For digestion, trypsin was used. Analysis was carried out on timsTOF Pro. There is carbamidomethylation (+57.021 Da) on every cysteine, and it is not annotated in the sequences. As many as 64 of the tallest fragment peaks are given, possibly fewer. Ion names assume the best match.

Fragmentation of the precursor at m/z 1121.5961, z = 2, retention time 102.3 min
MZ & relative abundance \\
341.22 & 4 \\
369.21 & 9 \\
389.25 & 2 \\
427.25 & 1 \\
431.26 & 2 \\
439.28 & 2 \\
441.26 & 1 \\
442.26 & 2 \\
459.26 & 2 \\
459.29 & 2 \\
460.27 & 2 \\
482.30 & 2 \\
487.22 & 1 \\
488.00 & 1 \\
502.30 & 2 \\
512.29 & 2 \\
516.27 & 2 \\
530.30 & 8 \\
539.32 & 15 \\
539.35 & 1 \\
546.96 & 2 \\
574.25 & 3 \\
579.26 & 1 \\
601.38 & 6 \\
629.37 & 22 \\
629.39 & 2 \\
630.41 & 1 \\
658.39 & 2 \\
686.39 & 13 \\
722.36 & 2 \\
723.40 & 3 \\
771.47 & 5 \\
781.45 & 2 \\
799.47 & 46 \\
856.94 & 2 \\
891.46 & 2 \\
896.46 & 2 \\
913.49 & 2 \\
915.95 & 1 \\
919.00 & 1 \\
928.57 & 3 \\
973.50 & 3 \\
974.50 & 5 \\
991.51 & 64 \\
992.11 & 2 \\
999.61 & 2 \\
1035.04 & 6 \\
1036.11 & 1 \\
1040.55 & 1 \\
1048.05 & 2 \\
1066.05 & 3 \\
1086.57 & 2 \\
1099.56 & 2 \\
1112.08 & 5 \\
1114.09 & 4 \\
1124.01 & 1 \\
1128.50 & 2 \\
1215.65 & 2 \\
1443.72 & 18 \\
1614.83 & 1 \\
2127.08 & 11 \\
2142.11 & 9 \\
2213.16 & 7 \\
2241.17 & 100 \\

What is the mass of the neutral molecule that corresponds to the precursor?
The expression (m/z − 1.00728) × 2 evaluates to 2241.178 Da.

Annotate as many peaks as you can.
369.21: internal-PTAV; 442.26: y5-NH3; 459.26: b4; 459.29: y5; 502.30: a5; 512.29: b5-H2O; 530.30: b5; 539.32: internal-PTAVGL; 629.37: b6; 658.39: a7; 686.39: b7; 722.36: y13^2; 723.40: y7; 771.47: a8; 781.45: b8-H2O; 799.47: b8; 856.94: y16^2; 973.50: y9; 991.51: y19^2; 1086.57: y10; 1443.72: y13

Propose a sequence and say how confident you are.
IFPTAVGLPMELSYYTAAVAK
How sure: near certain